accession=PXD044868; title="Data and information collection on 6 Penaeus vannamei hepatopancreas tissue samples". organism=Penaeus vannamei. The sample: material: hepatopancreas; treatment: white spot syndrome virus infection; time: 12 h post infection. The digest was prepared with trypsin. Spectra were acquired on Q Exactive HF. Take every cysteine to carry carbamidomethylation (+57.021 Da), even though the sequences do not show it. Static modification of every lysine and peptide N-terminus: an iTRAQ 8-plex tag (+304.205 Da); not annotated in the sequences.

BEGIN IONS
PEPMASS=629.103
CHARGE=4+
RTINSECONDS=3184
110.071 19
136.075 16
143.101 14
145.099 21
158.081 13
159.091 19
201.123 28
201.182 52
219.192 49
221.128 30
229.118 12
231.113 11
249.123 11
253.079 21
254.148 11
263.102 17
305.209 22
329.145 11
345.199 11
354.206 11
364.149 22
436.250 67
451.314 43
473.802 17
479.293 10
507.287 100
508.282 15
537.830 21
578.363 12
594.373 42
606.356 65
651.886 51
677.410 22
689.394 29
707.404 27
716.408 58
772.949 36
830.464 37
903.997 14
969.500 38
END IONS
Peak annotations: 201.12 internal VT | 221.13 internal TF-CO | 229.12 internal DL | 231.11 internal TF-H2O | 249.12 internal TF | 263.10 internal FD | 305.21 intact tag | 364.15 internal TFD | 436.25 b1+ | 451.31 y1+ | 473.80 y5++ | 479.29 a2+ | 507.29 b2+ | 537.83 y6++ | 578.36 a3+ | 594.37 y7++ | 606.36 b3+ | 651.89 y8++ | 677.41 y3+ | 689.39 b4-H2O+ | 707.40 b4+ | 716.41 y9++ | 772.95 y10++ | 830.46 y11++ | 904.00 y12++ | 969.50 b6+
Interpretation: MAVTFDLEDLQLRPEK
Confidence: confident
Lower-ranked matches: none
Modifications: only the fixed ones
Chemical formula: C98[13C]14H185N27[15N]2O33S
Calculated mass: 2512.3821 Da
Cleavages seen: 13 of 15
Protein's organism: Penaeus vannamei